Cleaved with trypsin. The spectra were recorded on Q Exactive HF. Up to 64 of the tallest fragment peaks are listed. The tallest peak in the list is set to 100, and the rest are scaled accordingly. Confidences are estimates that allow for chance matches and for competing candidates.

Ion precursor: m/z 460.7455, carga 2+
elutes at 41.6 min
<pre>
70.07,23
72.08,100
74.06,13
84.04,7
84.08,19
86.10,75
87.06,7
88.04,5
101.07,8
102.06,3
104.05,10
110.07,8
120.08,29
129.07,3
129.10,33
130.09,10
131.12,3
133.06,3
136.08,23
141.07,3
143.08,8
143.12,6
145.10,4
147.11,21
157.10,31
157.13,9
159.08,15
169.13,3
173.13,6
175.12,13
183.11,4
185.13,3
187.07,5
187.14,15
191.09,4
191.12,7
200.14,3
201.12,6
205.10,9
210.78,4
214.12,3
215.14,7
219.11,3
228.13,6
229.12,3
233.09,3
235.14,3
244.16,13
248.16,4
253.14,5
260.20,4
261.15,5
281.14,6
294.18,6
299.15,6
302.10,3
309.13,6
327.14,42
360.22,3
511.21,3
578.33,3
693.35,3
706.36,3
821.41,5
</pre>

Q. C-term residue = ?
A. The residue is lysine (K).

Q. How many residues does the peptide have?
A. The peptide is 9 residues long.

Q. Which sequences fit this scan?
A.
1) VGADANVFK	very high

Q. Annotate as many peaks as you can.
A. 147.11 (y1), 294.18 (y2), 578.33 (y5), 693.35 (y6), 821.41 (y8), 157.10 (b2), 228.13 (b3), 130.09 (y1-NH3), 511.21 (b6-NH3), 129.10 (a2), 200.14 (a3), 72.08 (imm(V)), 84.08 (imm(K-NH3)), 87.06 (imm(N)), 88.04 (imm(D)), 120.08 (imm(F))

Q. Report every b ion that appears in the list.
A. b2 and b3.

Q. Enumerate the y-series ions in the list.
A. y1, y2, y5, y6 and y8.

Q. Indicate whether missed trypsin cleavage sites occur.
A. Zero.

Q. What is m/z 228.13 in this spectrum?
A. m/z 228.13 is due to b3, that is, the first 3 residues (VGA), charge 1+.